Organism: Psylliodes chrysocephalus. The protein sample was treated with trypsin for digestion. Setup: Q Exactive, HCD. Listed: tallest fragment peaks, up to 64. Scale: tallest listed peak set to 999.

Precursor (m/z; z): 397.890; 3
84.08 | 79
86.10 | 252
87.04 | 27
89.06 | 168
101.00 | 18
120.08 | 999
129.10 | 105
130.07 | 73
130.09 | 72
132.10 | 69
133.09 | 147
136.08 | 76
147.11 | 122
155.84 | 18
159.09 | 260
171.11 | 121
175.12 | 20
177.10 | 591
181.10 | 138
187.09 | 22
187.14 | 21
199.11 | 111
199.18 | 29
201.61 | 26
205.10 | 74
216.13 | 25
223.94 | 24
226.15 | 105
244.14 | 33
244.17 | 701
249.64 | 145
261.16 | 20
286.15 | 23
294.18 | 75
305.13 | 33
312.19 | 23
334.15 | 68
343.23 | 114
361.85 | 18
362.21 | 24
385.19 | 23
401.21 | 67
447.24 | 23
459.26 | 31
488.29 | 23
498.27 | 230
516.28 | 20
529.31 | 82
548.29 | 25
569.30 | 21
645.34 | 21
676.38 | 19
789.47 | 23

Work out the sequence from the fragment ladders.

The precursor appears at m/z 397.890 with charge 3+; its neutral mass is 1190.648 Da.

y fragments, read from the C-terminus, starting with one water and one proton (19.018):
y1 147.11: +128.09 = K
y2 244.17: +97.06 = P
y3 343.23: +99.06 = V
y4 529.31: +186.08 = W
y5 676.38: +147.07 = F
y6 789.47: +113.09 = L/I
The whole peptide (MH+) lies 402.19 above the last y ion, matching residues not identified by this step

b ladder, starting at 1.007 for a proton, read from the N-terminus:
b2 205.10: +204.09 = tentatively F + G, order unknown
b ion 516.28: +311.18 = residues not identified by this step

Across the two ladders, b 205.10 to the complement of y 789.47: 198.09 = tentatively P + T, order unknown

These steps get as far as <204.09><198.09>LFWVPK, leaving the gaps open. L = Leu or Ile.

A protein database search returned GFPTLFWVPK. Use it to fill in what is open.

GF weighs 204.090, for the gap of 204.09.
PT weighs 198.100, for the gap of 198.09.
The whole peptide comes to 1190.649 Da, against 1190.648 measured.

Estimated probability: 99%
Assigned peaks: 84.08 -> Imm-K-NH3, 86.10 -> Imm-L/I, 120.08 -> Imm-F, 129.10 -> y1-H2O+, 130.09 -> y1-NH3+, 147.11 -> y1+, 159.09 -> Imm-W, 171.11 -> internal-PT-CO, 177.10 -> a2+, 181.10 -> internal-PT-H2O, 187.09 -> b2-H2O+, 199.11 -> internal-PT, 205.10 -> b2+, 226.15 -> y2-H2O+, 244.17 -> y2+, 261.16 -> internal-LF, 286.15 -> internal-WV, 294.18 -> internal-PTL-H2O, 312.19 -> internal-PTL, 334.15 -> internal-FW, 343.23 -> y3+, 362.21 -> internal-TLF, 385.19 -> b4-H2O+, 447.24 -> internal-LFW, 459.26 -> internal-FPTL, 488.29 -> a5+, 498.27 -> b5-H2O+, 516.28 -> b5+, 529.31 -> y4+, 548.29 -> internal-TLFW, 645.34 -> b6-H2O+, 676.38 -> y5+, 789.47 -> y6+